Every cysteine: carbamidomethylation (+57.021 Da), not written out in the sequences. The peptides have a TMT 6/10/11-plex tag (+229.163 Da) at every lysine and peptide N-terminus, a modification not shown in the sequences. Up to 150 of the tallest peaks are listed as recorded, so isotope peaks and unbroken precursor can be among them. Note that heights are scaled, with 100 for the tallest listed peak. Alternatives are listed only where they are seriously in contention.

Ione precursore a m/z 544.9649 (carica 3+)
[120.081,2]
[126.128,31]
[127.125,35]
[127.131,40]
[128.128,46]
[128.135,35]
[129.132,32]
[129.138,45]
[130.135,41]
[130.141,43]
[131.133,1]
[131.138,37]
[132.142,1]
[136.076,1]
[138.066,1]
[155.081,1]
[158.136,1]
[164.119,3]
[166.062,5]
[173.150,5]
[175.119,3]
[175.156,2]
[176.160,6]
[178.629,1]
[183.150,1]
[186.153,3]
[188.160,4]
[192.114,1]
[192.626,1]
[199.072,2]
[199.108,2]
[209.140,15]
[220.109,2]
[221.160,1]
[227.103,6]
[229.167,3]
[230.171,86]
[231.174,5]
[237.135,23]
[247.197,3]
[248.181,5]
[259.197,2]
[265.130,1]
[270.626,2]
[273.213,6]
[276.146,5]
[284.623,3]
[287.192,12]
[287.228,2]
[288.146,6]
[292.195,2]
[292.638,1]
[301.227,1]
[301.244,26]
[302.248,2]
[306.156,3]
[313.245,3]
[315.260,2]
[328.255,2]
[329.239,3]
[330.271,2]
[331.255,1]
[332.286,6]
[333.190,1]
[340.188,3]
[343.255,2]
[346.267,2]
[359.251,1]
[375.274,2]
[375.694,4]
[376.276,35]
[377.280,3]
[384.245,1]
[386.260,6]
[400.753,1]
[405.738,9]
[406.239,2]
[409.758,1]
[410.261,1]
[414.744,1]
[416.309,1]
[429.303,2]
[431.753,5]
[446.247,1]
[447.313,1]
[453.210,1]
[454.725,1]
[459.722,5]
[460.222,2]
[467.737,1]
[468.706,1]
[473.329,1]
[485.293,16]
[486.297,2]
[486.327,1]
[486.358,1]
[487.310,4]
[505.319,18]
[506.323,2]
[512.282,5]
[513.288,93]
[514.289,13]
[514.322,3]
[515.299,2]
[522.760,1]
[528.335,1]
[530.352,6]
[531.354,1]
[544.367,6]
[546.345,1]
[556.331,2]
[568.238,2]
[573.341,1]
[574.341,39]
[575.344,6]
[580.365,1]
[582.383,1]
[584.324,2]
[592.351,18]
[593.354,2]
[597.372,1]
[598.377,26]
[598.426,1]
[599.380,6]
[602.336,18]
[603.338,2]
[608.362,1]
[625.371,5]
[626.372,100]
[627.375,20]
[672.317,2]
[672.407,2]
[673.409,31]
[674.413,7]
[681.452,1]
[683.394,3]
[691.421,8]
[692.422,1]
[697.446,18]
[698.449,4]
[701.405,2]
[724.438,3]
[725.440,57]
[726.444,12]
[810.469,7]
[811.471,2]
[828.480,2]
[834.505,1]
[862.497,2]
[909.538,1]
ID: GPELVHVS[Phospho]EK [99%]
PTMs: phosphorylation on S8 | Molecular formula: C64[13C]8H120N15[15N]2O23P | Error: +2.4 ppm | Matched intensity: 79% | Cleavages seen: 9 of 9 | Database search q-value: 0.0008 | Measured neutral mass: 1631.873 Da
Fragment ions:
tag reporter	126.13
tag reporter	127.13
tag reporter	127.13
tag reporter	128.13
tag reporter	128.14
tag reporter	129.13
tag reporter	129.14
tag reporter	130.14
tag reporter	130.14
tag reporter	131.13
tag reporter	131.14
tag reporter isotope	132.14
internal-PE-CO	199.11
internal-VH-CO	209.14
internal-PE	227.10
intact tag	230.17
intact tag isotope	231.17
internal-VH	237.14
a1+	259.20
b1+	287.19
internal-PEL	340.19
y1-NH3+	359.25
y1+	376.28
y1+ isotope	377.28
b2+	384.25
y5-H3PO4++	405.74
y5-H3PO4++ isotope	406.24
b6++	431.75
y5++	454.73
a3+	485.29
a3+ isotope	486.30
y2-H2O+	487.31
y2+	505.32
y2+ isotope	506.32
b3+	513.29
b3+ isotope	514.29
y3-H3PO4+	574.34
y3-H3PO4+ isotope	575.34
a4+	598.38
a4+ isotope	599.38
b4-H2O+	608.36
b4+	626.37
b4+ isotope	627.38
y3+	672.32
y4-H3PO4+	673.41
y4-H3PO4+ isotope	674.41
a5+	697.45
a5+ isotope	698.45
b5+	725.44
b5+ isotope	726.44
y5-H3PO4+	810.47
y5-H3PO4+ isotope	811.47
a6+	834.51
b6+	862.50
y6-H3PO4+	909.54

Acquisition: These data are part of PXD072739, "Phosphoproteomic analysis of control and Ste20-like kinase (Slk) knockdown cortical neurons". Organism: Mus musculus. The sample: material: cultured cortical neurons; time: 14-15 days in vitro; medium: Basal Medium Eagle with B-27, FBS, glucose, L-glutamine; extract: phosphopeptide enrichment; mixed conditions: control vector (channels 126-128C) and Slk knockdown shRNA (channels 129N-131). Proteolytic enzyme: trypsin. The spectra come from Q Exactive, and fragmentation was by HCD.